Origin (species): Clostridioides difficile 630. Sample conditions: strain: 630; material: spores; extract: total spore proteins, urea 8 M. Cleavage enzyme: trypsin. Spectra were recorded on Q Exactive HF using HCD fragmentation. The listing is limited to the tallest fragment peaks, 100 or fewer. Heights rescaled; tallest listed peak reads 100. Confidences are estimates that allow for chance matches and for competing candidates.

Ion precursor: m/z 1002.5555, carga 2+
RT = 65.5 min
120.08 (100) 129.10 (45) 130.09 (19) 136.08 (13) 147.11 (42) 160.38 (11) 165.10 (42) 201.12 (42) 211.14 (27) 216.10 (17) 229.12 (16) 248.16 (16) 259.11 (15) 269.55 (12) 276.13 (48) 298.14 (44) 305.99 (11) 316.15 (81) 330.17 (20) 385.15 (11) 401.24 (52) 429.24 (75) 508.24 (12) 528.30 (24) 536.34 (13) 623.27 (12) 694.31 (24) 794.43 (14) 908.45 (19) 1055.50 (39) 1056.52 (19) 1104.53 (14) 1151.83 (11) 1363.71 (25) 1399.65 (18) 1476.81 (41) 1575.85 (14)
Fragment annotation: 316.15 [b3], 429.24 [b4], 401.24 [a4], 129.10 [y1-H2O], 298.14 [b3-H2O], 147.11 [y1], 201.12 [b2], 1476.81 [y12], 1363.71 [y11], 528.30 [b5], 330.17 [internal TDI], 130.09 [y1-NH3], 229.12 [internal DI], 794.43 [y6], 536.34 [y4], 136.08 [imm Y]
Possible sequences: {"VTDIVLNNNVKEEYLIK": 0.99}
Matched intensity: 54% | Bond coverage: 8 of 16 | Precursor neutral mass: 2003.096 Da | Order not fixed by the main ion series: V1-T2, N7-K11, Y14-I16